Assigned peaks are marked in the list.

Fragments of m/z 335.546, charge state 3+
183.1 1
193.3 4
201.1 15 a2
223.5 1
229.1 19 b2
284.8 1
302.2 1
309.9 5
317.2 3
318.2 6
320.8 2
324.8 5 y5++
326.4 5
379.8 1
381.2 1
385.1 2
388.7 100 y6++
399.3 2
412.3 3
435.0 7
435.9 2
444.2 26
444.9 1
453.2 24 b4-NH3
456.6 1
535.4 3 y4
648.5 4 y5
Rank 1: LDQILR[+10.0083]TK[+8.0142]
Conf.: 60%
Other candidates: none close
Measured neutral mass: 1003.616 Da

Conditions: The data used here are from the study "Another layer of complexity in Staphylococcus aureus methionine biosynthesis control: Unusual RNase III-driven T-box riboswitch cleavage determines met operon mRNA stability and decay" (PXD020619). The sample was obtained from Staphylococcus aureus subsp. aureus str. Newman. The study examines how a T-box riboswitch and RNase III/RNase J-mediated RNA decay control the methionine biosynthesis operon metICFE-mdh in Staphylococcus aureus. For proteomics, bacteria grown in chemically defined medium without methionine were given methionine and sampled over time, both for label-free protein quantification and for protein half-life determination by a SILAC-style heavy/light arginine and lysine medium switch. The sample: strain: Newman; material: cells; medium: chemically defined medium without methionine; treatment: methionine addition after methionine deprivation; dose: 10 mM methionine. Digestion: trypsin. Low-resolution MS/MS; allow 0.5 m/z on fragment masses.